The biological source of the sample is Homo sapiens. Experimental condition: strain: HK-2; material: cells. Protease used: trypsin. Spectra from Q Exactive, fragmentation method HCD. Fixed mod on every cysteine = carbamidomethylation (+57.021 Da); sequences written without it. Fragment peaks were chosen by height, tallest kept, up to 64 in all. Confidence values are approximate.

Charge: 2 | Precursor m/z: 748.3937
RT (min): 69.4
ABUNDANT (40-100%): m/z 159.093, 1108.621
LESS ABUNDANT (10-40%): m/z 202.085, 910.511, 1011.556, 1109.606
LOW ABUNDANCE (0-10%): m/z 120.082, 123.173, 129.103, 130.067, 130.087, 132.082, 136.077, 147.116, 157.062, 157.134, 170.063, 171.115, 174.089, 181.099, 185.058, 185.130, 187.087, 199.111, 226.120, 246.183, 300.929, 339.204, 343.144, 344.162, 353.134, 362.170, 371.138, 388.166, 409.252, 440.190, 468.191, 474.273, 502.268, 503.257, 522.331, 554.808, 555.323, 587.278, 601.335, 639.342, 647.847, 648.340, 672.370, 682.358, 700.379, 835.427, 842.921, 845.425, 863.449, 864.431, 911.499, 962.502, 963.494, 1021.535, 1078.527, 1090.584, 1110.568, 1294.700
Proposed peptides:
* SNWPTYPQLYVK	0.99
Modified residues: none | Precursor mass error: +14.8 ppm | Matched intensity: 70% | Cleavages seen: 8 of 11 | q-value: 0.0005 | From protein: Glutaredoxin-3 (GLRX3, O76003) | Location: 297-308 | Taxon: Homo sapiens | Precursor neutral mass: 1494.773 Da | Order not fixed by the main ion series: S1-N2, Y6-Q8
Marked peaks: y1 = 147.116, y2 = 246.183, y3 = 409.252, y4 = 522.331, y7 = 910.511, y8 = 1011.556, y9 = 1108.621, y9 2+ = 554.808, y10 = 1294.700, y10 2+ = 647.847, b2 = 202.085, b3 = 388.166, y1-H2O = 129.103, y1-NH3 = 130.087, y9-H2O = 1090.584, y10-NH3 2+ = 639.342, b2-NH3 = 185.058, b3-NH3 = 371.138, b4-NH3 = 468.191, a2 = 174.089, internal-PT-CO = 171.115, internal-PT-H2O = 181.099, internal-PT = 199.111, internal-PQ = 226.120, internal-PQL = 339.204, internal-YPQL = 502.268, imm(Y) = 136.077, imm(W) = 159.093